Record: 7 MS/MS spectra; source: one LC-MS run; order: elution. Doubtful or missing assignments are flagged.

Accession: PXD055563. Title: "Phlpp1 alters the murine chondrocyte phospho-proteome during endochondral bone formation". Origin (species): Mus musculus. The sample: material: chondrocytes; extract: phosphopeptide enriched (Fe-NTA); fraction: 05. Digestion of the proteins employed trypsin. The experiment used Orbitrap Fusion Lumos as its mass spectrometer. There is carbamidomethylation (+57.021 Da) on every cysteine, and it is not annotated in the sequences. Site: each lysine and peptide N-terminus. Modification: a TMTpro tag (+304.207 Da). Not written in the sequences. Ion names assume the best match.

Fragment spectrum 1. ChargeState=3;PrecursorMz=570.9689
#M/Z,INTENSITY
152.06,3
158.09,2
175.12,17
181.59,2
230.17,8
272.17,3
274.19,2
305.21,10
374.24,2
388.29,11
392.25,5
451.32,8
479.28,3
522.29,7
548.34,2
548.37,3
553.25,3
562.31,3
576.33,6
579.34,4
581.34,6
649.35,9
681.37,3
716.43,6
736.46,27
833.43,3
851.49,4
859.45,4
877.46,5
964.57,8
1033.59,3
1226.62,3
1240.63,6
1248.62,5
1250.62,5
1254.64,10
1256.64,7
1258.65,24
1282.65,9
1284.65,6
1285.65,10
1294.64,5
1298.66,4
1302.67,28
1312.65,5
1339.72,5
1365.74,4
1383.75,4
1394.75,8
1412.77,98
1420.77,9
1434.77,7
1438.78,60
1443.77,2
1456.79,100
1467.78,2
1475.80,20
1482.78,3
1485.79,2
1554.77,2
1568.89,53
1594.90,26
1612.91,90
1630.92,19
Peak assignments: 175.12 y1 +R, 736.46 y3 +KE, 851.49 y4 +D, 964.57 y5 +I, 392.25 b1 +S, 479.28 b2 +S, 158.09 y1-NH3, 1033.59 y6-H3PO4, 562.31 b3-H2O, 649.35 b4-H3PO4, 877.46 b6-H3PO4, 305.21 tag ion
Putative peptide: SSTS[+79.9663]IDKER [low, 60%] or SST[+79.9663]SIDKER [very low, 35%]
The site of the modification is ambiguous.
Observed mass: 1709.885 Da

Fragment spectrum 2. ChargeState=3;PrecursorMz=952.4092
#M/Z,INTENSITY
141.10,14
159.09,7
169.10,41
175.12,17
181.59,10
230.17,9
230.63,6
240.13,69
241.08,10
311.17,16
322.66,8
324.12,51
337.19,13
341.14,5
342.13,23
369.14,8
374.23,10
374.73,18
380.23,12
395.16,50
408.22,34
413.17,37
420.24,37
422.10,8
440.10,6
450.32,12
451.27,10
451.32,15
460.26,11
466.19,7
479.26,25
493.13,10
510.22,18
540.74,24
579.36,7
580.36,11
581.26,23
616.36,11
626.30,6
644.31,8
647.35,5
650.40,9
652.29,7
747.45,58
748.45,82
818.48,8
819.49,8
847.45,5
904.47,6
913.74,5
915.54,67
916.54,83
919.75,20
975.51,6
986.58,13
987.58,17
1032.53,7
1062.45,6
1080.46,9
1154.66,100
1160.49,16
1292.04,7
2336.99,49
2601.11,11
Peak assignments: 175.12 y1 +R, 460.26 y3 +ER, 230.63 y3(2+), 420.24 b1 +D, 616.36 b3 +PV, 847.45 b6 +SGS, 904.47 b7 +G, 975.51 b8 +A, 1032.53 b9 +G, 644.31 y5-H3PO4, 322.66 y5-H3PO4(2+), 1080.46 y9-H3PO4, 540.74 y9-H3PO4(2+), 919.75 precursor-H3PO4(3+), 159.09 imm(W)
Putative peptide: DPVSGSGAGNTEWDTGYDS[+79.9663]DERR [high, 90%]
Precursor mass error: +1.9 ppm
Explained intensity: 14%
Cleavages seen: 8 of 22
Observed mass: 2854.206 Da

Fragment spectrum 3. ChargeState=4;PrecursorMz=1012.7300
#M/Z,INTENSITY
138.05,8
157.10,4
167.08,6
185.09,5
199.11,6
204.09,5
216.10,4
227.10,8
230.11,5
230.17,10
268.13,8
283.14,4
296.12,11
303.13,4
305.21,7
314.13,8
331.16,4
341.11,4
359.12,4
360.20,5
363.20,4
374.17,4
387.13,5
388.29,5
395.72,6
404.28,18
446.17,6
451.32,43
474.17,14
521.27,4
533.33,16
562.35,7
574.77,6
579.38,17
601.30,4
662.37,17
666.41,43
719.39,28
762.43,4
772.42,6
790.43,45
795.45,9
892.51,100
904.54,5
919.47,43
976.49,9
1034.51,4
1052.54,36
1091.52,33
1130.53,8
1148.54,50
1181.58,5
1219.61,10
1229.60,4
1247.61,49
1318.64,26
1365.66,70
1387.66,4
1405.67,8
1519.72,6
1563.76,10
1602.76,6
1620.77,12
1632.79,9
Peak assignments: 451.32 y1 +K, 579.38 y2 +Q, 666.41 y3 +S, 795.45 y4 +E, 892.51 y5 +P, 1052.54 y6 +C, 1181.58 y7 +E, 1365.66 y9 +PS, 1563.76 y11 +PT, 404.28 b1 +V, 533.33 b2 +E, 662.37 b3 +E, 719.39 b4 +G, 790.43 b5 +A, 919.47 b6 +E, 976.49 b7 +G, 1091.52 b8 +D, 1148.54 b9 +G, 1247.61 b10 +V, 1318.64 b11 +A, 1405.67 b12 +S, 1519.72 b13 +N, 1620.77 b14 +T, 562.35 y2-NH3, 1632.79 y12-H3PO4, 772.42 b5-H2O, 1130.53 b9-H2O, 1229.60 b10-H2O, 1387.66 b12-H2O, 1602.76 b14-H2O, 762.43 a5, 1219.61 a10, 157.10 internal-GV, 167.08 internal-PS-H2O, 185.09 internal-PS, 199.11 internal-PT, 216.10 internal-NT, 227.10 internal-PE, 230.11 internal-TQ, 296.12 internal-PSE-H2O, 303.13 internal-SNT, 314.13 internal-PSE, 359.12 internal-EGDG, 374.17 internal-ASNT, 387.13 internal-ECP, 474.17 internal-PSEC, 305.21 tag ion
Putative peptide: VEEGAEGDGVASNTQVQASALS[+79.9663]PTPSECPESQK [high, 85%] or VEEGAEGDGVASNTQVQAS[+79.9663]ALSPTPSECPESQK [very low, 10%]
The site of the modification is ambiguous.
Precursor mass error: -0.1 ppm
Explained intensity: 90%
Cleavages seen: 23 of 32
Observed mass: 4046.891 Da

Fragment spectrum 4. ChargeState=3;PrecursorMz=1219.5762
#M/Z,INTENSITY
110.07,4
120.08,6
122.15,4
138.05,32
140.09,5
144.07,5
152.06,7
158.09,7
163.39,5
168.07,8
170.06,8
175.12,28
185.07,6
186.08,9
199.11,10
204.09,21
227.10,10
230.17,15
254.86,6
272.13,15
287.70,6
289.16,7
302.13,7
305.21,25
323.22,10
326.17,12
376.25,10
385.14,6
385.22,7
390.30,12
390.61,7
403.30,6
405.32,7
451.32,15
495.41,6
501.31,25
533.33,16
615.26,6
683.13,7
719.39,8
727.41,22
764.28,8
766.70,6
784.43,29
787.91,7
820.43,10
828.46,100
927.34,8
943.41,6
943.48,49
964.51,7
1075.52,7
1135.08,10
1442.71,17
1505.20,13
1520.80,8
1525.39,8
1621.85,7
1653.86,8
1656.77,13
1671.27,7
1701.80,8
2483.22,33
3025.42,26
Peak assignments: 175.12 y1 +R, 289.16 y2 +N, 501.31 y4 +VL, 727.41 y6 +PE, 828.46 y7 +T, 943.48 y8 +D, 1442.71 y13, 533.33 b2 +LD, 719.39 b4 +GE, 820.43 b5 +T, 158.09 y1-NH3, 272.13 y2-NH3, 385.22 y3-NH3, 1075.52 b8-H3PO4, 390.30 a1, 199.11 internal-PT, 227.10 internal-PE, 302.13 internal-ETA, 326.17 internal-PEV, 615.26 internal-PTSVDD, 305.21 tag ion
Putative peptide: LDGETAS[+79.9663]DSESRAETAPLPTSVDDTPEVLNR [low, 55%] or LDGETASDS[+79.9663]ESRAETAPLPTSVDDTPEVLNR [very low, 15%] or LDGETASDSES[+79.9663]RAETAPLPTSVDDTPEVLNR [very low, 10%] or LDGETASDSESRAET[+79.9663]APLPTSVDDTPEVLNR [very low, 5%] or none of these [very low, 15%]
The site of the modification is ambiguous.
Observed mass: 3655.707 Da

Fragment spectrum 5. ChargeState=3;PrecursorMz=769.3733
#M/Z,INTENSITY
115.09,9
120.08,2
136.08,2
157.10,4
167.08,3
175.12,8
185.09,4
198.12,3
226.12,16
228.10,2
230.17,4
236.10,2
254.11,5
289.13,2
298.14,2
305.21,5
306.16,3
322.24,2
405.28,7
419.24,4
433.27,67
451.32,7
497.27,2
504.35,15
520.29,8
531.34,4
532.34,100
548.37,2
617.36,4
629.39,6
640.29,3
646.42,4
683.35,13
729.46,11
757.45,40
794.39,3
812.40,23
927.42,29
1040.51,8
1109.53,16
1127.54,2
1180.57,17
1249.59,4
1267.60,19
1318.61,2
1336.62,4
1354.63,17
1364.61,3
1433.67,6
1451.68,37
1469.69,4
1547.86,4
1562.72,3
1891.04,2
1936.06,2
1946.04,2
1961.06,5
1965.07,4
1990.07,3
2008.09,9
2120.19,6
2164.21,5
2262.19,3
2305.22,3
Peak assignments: 175.12 y1 +R, 306.16 y2 +M, 419.24 y3 +L, 520.29 y4 +T, 683.35 y5 +Y, 812.40 y6 +E, 927.42 y7 +D, 1040.51 y8 +L, 433.27 b1 +Q, 532.34 b2 +V, 629.39 b3 +P, 757.45 b4 +Q, 289.13 y2-NH3, 794.39 y6-H2O, 1109.53 y9-H3PO4, 1180.57 y10-H3PO4, 1267.60 y11-H3PO4, 1354.63 y12-H3PO4, 1451.68 y13-H3PO4, 1249.59 b9-NH3, 405.28 a1, 504.35 a2, 729.46 a4, 157.10 internal-PS-CO, 167.08 internal-PS-H2O, 185.09 internal-PS, 198.12 internal-PQ-CO, 226.12 internal-PQ, 136.08 imm(Y), 305.21 tag ion
Putative peptide: QVPQPSSAS[+79.9663]LDEYTLMR [low, 50%] or QVPQPSS[+79.9663]ASLDEYTLMR [low, 40%] or QVPQPS[+79.9663]SASLDEYTLMR [very low, 5%]
The site of the modification is ambiguous.
Observed mass: 2305.098 Da

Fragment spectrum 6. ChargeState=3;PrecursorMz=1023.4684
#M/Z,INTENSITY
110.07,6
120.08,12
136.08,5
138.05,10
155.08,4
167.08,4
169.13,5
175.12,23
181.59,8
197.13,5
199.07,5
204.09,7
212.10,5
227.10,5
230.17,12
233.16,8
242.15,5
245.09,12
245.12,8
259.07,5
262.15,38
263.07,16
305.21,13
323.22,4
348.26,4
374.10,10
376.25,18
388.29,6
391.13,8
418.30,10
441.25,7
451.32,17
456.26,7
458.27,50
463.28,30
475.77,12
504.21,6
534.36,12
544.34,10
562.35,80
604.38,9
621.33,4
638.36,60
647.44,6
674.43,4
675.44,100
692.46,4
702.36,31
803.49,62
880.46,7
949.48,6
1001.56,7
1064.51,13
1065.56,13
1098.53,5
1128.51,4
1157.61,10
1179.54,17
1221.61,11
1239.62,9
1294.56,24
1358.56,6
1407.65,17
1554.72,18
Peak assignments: 175.12 y1 +R, 262.15 y2 +S, 458.27 y4 +PV, 702.36 y6 +PM[+15.9949], 376.25 b1 +A, 463.28 b2 +S, 562.35 b3 +V, 675.44 b4 +L, 803.49 b5 +Q, 1065.56 b7 +M[+15.9949]D, 1239.62 b9 +SS, 245.12 y2-NH3, 441.25 y4-NH3, 638.36 y6-CH4SO, 880.46 y8-CH4SO, 1128.51 y10-H3PO4, 1358.56 y12-H3PO4, 1294.56 y22-H2O(2+), 544.34 b3-H2O, 1001.56 b7-CH4SO, 1221.61 b9-H2O, 348.26 a1, 534.36 a3, 647.44 a4, 169.13 internal-PV-CO, 197.13 internal-PV, 242.15 internal-LQ, 245.09 internal-PM[+15.9949], 263.07 internal-M[+15.9949]D, 391.13 internal-QM[+15.9949]D, 504.21 internal-LQM[+15.9949]D, 120.08 imm(F), 305.21 tag ion
Putative peptide: ASVLQM[+15.9949]DSSIFLDDDS[+79.9663]NQPM[+15.9949]PVSR [very high, 98%]
Precursor mass error: -0.2 ppm
Explained intensity: 73%
Cleavages seen: 11 of 23
Observed mass: 3067.383 Da

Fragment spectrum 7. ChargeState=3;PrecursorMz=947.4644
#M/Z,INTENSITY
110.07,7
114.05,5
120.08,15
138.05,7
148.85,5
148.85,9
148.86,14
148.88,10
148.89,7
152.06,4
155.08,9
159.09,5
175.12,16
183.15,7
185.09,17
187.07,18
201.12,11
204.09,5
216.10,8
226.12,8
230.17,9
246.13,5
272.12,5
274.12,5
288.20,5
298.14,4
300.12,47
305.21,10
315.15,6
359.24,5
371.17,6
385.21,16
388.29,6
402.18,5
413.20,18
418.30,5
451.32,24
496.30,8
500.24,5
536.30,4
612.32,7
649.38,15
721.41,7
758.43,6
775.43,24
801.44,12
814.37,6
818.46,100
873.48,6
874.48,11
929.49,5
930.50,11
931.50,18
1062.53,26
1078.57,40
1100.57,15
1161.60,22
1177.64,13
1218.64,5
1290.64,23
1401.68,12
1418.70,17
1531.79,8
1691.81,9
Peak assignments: 175.12 y1 +R, 288.20 y2 +L, 873.48 y8, 930.50 y9 +G, 536.30 b3 +SSG, 649.38 b4 +L, 775.43 b6-H3PO4, 120.08 imm(F), 305.21 tag ion
Putative peptide: SSGLGS[+79.9663]PTGSFNSTVFGPSSLNSLR [moderate, 80%] or none of these [very low, 20%]
Observed mass: 2839.371 Da